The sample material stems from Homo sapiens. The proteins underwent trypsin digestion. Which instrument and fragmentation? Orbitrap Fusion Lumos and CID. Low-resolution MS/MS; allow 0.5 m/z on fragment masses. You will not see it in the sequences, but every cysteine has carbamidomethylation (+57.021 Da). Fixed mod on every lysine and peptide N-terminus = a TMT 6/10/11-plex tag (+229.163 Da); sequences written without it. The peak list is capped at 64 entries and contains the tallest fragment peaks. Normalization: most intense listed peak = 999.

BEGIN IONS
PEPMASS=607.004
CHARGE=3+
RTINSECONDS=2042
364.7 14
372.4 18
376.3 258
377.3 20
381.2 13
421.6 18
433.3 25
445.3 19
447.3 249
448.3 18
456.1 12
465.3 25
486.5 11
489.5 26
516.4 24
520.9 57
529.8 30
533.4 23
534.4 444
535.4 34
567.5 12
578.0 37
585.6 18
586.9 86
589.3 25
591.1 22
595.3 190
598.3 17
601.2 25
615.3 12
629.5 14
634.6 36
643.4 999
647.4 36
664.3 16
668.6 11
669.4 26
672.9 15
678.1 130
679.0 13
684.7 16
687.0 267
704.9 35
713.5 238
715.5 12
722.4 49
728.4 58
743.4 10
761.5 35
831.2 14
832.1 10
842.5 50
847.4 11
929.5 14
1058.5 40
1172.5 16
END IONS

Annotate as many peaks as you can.
y(1)	376.3
y(2)	447.3
y(3)	534.4
y(4)	647.4
y(5)	761.5
y(7) 2+	489.5
b(4)	728.4
b(5)	842.5
b(6)	929.5
b(6) 2+	465.3
b(7)	1058.5
b(7) 2+	529.8
b(8)	1172.5
b(8) 2+	586.9
b(9) 2+	643.4
b(10) 2+	687.0
y(3)-H2O	516.4
b(7)-H2O 2+	520.9
b(8)-H2O 2+	578.0
b(10)-H2O 2+	678.1
b(11)-H2O 2+	713.5
parent-H2O 3+	601.2
y(1) iso1	377.3
y(2) iso1	448.3
y(3) iso1	535.4

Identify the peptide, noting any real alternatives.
{"QQEINSENLSAK": 0.99}

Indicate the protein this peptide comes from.
N-alpha-acetyltransferase 16, NatA auxiliary subunit (NAA16, Q6N069), residues 579 to 590.

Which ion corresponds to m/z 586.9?
m/z 586.9 = b(8) 2+; the first 8 residues (QQEINSEN), charge 2+.

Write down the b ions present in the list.
b4, b5, b6, b7, b8, b9 and b10.

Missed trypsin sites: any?
Missed sites: 0.